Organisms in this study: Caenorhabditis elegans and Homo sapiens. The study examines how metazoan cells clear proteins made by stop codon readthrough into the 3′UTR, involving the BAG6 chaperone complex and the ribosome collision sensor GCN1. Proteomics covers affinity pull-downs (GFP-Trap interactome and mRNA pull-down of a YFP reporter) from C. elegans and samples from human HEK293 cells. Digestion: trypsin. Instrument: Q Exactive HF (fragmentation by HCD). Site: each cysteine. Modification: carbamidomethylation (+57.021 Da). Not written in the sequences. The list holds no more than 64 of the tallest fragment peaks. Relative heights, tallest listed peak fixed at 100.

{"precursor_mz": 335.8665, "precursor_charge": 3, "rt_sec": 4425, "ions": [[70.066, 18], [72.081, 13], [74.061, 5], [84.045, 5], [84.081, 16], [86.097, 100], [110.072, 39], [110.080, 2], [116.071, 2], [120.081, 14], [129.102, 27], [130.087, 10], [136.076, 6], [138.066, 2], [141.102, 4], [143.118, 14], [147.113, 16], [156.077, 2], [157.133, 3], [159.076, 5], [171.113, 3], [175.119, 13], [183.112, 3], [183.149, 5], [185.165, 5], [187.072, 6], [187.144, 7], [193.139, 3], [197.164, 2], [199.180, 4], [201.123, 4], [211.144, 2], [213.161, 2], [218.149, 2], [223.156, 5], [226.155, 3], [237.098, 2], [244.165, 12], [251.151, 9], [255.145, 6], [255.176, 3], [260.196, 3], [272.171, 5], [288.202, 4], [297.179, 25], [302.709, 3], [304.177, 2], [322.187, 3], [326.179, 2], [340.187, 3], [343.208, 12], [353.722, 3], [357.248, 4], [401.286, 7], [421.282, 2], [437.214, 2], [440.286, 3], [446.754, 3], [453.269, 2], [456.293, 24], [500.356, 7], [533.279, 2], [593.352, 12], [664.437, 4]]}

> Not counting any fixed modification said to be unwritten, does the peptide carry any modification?
None.

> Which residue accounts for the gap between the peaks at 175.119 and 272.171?
The step is 97.052; proline (P) has residue mass 97.053 and matches it.

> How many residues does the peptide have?
9 residues in total.

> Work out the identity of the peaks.
70.066 (P immonium) | 86.097 (L/I immonium) | 110.072 (H immonium) | 159.076 (int. DA-CO) | 175.119 (y1) | 187.072 (int. DA) | 201.123 (a2) | 223.156 (int. LH-CO) | 251.151 (int. LH) | 255.145 (y2-NH3) | 272.171 (y2) | 297.179 (y5^2) | 322.187 (int. ALH) | 326.179 (y3-NH3) | 343.208 (y3) | 353.722 (y6^2) | 437.214 (int. DALH) | 446.754 (y8^2) | 456.293 (y4) | 593.352 (y5)

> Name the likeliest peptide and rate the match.
LDALHLAPR
P(correct): 0.99
Competing matches: nothing close

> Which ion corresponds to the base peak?
The annotation at m/z 86.097 is L/I immonium, which stands for the immonium ion of leucine or isoleucine.

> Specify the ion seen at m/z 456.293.
The peak at m/z 456.293 is assigned to y4, which represents the last 4 residues (LAPR), charge 1+.

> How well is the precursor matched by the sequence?
Taking 335.8662 as the calculated m/z, the error equals +0.9 ppm.

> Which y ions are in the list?
y1, y2, y3, y4, y5, y6 and y8.